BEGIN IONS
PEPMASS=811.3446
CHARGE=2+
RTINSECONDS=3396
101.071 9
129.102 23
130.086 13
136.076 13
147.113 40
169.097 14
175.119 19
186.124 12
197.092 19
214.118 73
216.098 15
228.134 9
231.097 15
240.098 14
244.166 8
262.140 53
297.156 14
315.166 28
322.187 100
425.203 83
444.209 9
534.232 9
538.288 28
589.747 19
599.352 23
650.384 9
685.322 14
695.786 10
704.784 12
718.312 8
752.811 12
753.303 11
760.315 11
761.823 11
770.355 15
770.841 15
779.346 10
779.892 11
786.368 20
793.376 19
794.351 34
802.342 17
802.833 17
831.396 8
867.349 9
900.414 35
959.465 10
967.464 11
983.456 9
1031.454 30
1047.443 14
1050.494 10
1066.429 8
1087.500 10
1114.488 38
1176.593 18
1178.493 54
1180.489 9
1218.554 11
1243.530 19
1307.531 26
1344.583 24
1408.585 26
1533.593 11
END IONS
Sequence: VNTEMM(+15.99)NTM(+15.99)IYDK
Conf.: about even, 50%
Close rivals: VNTEM(+15.99)MNTM(+15.99)IYDK (about even, 40%)
Measured neutral mass: 1620.675 Da
Peaks accounted for for the first candidate:
* 425.203 = y3
* 214.118 = b2
* 1178.493 = y9
* 262.140 = y2
* 147.113 = y1
* 1114.488 = y9-CH4SO
* 900.414 = y7
* 538.288 = y4
* 315.166 = b3
* 1408.585 = y11
* 1307.531 = y10
* 1344.583 = y11-CH4SO
* 129.102 = y1-H2O
* 786.368 = y6
* 1243.530 = y10-CH4SO
* 197.092 = b2-NH3
* 589.747 = y9^2+
* 802.833 = precursor-NH3^2+
* 802.342 = precursor-H2O^2+
* 216.098 = internal NT
* 231.097 = internal TE
* 685.322 = y5
* 297.156 = b3-H2O
* 1047.443 = y8
* 130.086 = y1-NH3
* 136.076 = Imm-Y
* 186.124 = a2
* 752.811 = y12-H2O^2+
* 753.303 = y12-NH3^2+
* 779.346 = precursor-CH4SO^2+
* 695.786 = y11-H2O^2+
* 444.209 = b4
* 983.456 = y8-CH4SO

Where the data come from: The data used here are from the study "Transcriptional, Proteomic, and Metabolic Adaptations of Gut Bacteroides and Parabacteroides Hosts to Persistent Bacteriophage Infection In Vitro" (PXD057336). Proteolysis: trypsin. Measured on Orbitrap Exploris 480 (HCD).